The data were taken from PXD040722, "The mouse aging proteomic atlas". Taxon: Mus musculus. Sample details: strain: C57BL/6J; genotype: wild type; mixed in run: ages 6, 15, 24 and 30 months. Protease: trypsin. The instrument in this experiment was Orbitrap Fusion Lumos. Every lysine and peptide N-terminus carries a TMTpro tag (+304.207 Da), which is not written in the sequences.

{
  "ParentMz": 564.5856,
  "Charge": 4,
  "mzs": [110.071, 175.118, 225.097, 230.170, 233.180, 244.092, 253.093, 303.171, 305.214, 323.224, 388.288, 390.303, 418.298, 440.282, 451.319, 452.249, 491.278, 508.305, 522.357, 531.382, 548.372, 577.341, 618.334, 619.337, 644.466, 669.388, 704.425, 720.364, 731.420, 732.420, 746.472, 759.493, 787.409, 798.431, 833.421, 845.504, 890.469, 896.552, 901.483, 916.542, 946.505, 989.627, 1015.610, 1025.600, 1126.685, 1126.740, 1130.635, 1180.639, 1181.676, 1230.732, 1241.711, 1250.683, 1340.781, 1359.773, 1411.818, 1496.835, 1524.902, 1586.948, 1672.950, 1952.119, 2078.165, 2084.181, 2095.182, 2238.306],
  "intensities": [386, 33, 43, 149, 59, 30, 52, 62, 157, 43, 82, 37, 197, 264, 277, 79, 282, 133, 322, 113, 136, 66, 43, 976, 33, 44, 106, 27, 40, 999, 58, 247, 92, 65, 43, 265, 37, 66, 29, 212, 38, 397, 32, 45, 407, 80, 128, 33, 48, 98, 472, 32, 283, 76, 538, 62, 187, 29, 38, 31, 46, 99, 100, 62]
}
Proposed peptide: IILDHEKEW(+31.99)K (confidence 90%)
Elemental formula: C85[13C]21H170N18[15N]6O28
Theoretical neutral mass: 2254.3143 Da
Mass error: -0.4 ppm
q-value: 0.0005
From protein: Arginine--tRNA ligase, cytoplasmic (Rars1, Q9D0I9)
Taxon: Mus musculus
Annotated peaks: 110.071 = imm(H), 305.214 = intact tag, 390.303 = a1, 418.298 = b1, 451.319 = y1, 531.382 = b2, 644.466 = b3, 669.388 = y2, 759.493 = b4, 798.431 = y3, 896.552 = b5, 1025.600 = b6, 1230.732 = y4, 1359.773 = y5, 1496.835 = y6, 1586.948 = b8